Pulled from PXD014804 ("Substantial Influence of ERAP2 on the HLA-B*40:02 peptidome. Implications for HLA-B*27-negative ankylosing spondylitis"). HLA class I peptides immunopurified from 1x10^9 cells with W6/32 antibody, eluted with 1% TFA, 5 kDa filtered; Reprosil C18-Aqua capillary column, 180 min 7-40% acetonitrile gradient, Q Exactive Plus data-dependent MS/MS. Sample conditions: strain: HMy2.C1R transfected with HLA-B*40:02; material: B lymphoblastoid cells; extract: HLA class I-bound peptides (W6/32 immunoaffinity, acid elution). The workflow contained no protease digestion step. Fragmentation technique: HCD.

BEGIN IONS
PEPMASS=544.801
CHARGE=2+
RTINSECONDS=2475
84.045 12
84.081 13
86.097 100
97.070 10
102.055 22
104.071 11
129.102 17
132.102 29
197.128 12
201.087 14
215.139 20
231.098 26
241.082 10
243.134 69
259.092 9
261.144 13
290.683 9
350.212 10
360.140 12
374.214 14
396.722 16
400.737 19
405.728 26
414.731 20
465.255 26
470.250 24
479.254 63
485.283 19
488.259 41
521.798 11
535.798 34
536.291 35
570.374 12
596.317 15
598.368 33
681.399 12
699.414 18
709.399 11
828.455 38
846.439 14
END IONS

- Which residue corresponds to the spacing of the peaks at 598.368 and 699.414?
  Gap 101.046: threonine (T), residue mass 101.048.

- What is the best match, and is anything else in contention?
  REAKITEEL
Conf.: high, 98%

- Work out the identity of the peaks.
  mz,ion
84.045,immonium E-H2O
84.081,immonium K-NH3
86.097,immonium L/I
102.055,immonium E
132.102,y1
197.128,IT-H2O internal
201.087,EA internal
215.139,IT internal
231.098,TE internal
241.082,EE-H2O internal
243.134,y2-H2O
259.092,EE internal
261.144,y2
290.683,b5-H2O++
350.212,b6++
360.140,TEE internal
405.728,b7-H2O++
414.731,b7++
470.250,b8-H2O++
479.254,b8++
485.283,b4
535.798,p-H2O++
536.291,p-NH3++
570.374,a5
598.368,b5
681.399,b6-H2O
699.414,b6
828.455,b7

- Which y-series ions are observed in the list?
  y1 and y2.

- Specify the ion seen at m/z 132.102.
  That's y1 at m/z 132.102, in other words the last residue (L), charge 1+.